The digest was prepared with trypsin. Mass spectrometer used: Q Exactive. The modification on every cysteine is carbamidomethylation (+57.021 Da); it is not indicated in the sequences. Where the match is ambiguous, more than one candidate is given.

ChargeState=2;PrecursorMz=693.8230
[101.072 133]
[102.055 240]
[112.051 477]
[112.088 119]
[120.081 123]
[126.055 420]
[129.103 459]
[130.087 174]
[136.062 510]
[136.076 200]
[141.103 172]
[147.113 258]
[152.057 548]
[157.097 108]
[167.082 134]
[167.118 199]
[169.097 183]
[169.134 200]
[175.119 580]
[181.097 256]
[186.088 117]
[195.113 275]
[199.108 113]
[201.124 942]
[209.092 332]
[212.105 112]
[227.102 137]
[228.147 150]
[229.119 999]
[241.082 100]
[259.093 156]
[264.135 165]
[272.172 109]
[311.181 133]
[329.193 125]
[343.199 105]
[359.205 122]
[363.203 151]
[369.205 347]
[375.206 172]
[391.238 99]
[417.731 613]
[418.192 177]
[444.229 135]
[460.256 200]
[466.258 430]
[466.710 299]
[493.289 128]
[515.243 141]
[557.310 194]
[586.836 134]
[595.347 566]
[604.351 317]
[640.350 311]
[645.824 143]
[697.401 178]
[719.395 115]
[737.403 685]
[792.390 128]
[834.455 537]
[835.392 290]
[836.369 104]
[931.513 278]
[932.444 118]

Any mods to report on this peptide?
Reportable modification: yes; phosphorylation on S9.

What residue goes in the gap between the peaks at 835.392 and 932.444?
Observed difference: 97.052. Matching residue: proline (P). Residue mass: 97.053.

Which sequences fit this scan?
1. VEEPPPPVS(ph)PMK [99%]

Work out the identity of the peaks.
147.113 [y1] | 375.206 [y3] | 835.392 [y7] | 418.192 [y7²⁺] | 932.444 [y8] | 466.710 [y8²⁺] | 515.243 [y9²⁺] | 229.119 [b2] | 129.103 [y1-H2O] | 130.087 [y1-NH3] | 444.229 [y4-H3PO4] | 640.350 [y6-H3PO4] | 737.403 [y7-H3PO4] | 369.205 [y7-H3PO4²⁺] | 834.455 [y8-H3PO4] | 417.731 [y8-H3PO4²⁺] | 931.513 [y9-H3PO4] | 466.258 [y9-H3PO4²⁺] | 201.124 [a2] | 167.118 [int(PP-CO)] | 195.113 [int(PP)] | 199.108 [int(EP-CO)] | 209.092 [int(EP-H2O)] | 227.102 [int(EP)] | 241.082 [int(EE-H2O)] | 259.093 [int(EE)] | 102.055 [imm(E)]

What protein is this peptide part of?
Uncharacterized protein (NCU06758, Q1K8T1), residues 265 to 276.